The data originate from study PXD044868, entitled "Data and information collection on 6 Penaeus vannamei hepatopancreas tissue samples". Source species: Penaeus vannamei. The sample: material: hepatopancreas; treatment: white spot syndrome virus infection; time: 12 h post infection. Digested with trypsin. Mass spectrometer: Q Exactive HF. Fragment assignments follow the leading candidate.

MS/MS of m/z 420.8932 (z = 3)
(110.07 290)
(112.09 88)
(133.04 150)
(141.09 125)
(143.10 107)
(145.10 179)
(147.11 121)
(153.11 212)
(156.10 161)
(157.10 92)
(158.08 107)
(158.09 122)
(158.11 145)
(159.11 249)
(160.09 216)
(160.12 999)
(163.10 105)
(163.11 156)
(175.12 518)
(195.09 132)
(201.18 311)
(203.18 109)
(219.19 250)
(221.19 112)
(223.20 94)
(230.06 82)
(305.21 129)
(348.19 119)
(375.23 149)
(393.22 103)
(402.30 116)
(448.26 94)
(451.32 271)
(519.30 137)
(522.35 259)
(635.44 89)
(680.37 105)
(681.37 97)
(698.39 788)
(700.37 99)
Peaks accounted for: 110.07 imm(H); 451.32 y1; 522.35 y2; 133.04 a1; 635.44 y3
Peptide: C(+57.02)DGVGHIAK(+304.21), low, 60%
Measured neutral mass: 1259.658 Da